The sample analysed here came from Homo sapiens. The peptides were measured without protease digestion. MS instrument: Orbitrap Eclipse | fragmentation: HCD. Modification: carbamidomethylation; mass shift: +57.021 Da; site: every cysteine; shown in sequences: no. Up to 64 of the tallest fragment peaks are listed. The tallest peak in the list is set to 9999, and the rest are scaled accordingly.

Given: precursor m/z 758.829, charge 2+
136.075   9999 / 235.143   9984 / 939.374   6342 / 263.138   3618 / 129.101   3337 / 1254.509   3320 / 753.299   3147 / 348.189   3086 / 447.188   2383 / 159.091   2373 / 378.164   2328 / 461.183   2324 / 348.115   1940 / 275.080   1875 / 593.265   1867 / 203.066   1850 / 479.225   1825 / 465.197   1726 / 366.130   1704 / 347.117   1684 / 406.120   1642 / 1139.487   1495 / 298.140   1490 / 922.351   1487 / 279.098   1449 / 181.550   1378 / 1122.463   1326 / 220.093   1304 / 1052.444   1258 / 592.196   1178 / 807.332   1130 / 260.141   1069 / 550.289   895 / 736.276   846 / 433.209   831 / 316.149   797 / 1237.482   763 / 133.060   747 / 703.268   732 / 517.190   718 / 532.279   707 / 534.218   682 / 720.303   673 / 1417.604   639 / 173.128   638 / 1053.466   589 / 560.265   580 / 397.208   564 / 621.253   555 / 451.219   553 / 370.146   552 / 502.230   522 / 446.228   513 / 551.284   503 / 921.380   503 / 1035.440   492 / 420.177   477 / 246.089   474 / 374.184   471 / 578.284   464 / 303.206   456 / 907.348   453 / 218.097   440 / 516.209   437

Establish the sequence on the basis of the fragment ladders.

The 2+ precursor ion, m/z 758.829, has neutral mass 1515.643 Da.

y ladder (C-terminus first), start = water + proton (19.018):
y1 133.060: +114.042 = N
y2 220.093: +87.033 = S
y3 348.189: +128.096 = K
y4 479.225: +131.036 = M
y5 593.265: +114.040 = N
y6 753.299: +160.034 = C(+57.02)
y7 939.374: +186.075 = W
y9 1139.487: +200.113 = a gap (could be L/I + S, or T + V, in either order)
y10 1254.509: +115.022 = D
Intact peptide (MH+) less the final y ion: 262.14 = a gap (could be V + Y, in either order)

b ladder, read from the N-terminal end, beginning with a proton (1.007):
b2 263.138: +262.131 = a gap (could be V + Y, in either order)
b3 378.164: +115.026 = D
b4 465.197: +87.033 = S
b5 578.284: +113.087 = L/I

Result: (262.131 Da)DSLWCNMKSN, incomplete where a mass is shown. L is written for L/I.

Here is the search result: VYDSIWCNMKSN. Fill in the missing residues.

Gap 262.131 -> VY (262.132)
Total: 1515.649 Da calculated, 1515.643 Da from the precursor.

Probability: 0.99
Explained peaks:
* 133.060 = y1
* 136.075 = immonium Y
* 159.091 = immonium W
* 203.066 = y2-NH3
* 220.093 = y2
* 235.143 = a2
* 246.089 = int(NM)
* 260.141 = int(MK)
* 263.138 = b2
* 275.080 = int(CN)
* 279.098 = int(YD)
* 298.140 = int(DSI-H2O)
* 316.149 = int(DSI)
* 347.117 = int(WC)
* 348.115 = int(YDS-H2O)
* 348.189 = y3
* 366.130 = int(YDS)
* 374.184 = int(NMK)
* 378.164 = b3
* 406.120 = int(CNM)
* 447.188 = b4-H2O
* 461.183 = y7-H2O++
* 465.197 = b4
* 479.225 = y4
* 502.230 = int(DSIW)
* 534.218 = int(CNMK)
* 550.289 = a5
* 560.265 = b5-H2O
* 578.284 = b5
* 592.196 = int(WCNM)
* 593.265 = y5
* 736.276 = y6-NH3
* 753.299 = y6
* 921.380 = y7-H2O
* 922.351 = y7-NH3
* 939.374 = y7
* 1035.440 = y8-NH3
* 1122.463 = y9-NH3
* 1139.487 = y9
* 1237.482 = y10-NH3
* 1254.509 = y10
* 1417.604 = y11